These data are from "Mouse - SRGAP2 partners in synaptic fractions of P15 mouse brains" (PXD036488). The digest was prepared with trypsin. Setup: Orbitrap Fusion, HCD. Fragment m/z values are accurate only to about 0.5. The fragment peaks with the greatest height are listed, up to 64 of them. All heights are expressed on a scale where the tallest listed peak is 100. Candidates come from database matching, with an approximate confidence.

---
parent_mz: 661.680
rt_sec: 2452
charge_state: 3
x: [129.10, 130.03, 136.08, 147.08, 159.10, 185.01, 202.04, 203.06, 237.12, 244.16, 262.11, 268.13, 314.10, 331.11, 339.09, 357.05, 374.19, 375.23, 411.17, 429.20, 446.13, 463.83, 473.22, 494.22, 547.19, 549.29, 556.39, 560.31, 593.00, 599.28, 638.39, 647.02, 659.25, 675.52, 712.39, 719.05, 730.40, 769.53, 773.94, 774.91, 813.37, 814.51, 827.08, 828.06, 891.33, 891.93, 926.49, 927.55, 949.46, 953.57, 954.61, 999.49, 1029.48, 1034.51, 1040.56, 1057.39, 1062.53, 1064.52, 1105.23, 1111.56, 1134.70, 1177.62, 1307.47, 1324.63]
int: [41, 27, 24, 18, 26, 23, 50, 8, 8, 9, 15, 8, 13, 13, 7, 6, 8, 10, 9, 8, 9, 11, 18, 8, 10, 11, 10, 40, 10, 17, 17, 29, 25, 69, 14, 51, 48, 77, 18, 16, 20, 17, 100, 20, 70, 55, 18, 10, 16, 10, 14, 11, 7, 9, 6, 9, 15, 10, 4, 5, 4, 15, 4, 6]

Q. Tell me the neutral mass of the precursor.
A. By the relation M = (m/z − 1.00728) × 3, M is 1982.018 Da.

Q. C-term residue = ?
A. Residue: arginine (R).

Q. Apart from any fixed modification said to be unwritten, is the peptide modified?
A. No, there is none to report.

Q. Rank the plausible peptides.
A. SNEDTSGPRLPVAVSVQAR
Estimated probability: 0.99
Not ruled out: none found

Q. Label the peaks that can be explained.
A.
  827.08 y16++
  769.53 y15++
  891.33 y17++
  675.52 y13++
  719.05 y14++
  202.04 b2
  730.40 y7
  560.31 y5
  647.02 y12++
  659.25 y6
  185.01 b2-NH3
  926.49 y9
  473.22 y4
  712.39 b14++ or y7-H2O
  314.10 b3-NH3
  331.11 b3
  463.83 y9++ or b9-H2O++
  547.19 b5
  927.55 y9 13C
  446.13 b4
  1057.39 b10
  237.12 y4++
  374.19 y3
  1029.48 a10
  1040.56 b10-NH3
  1324.63 b13

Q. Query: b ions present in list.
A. b2, b3, b4, b5, b10 and b13.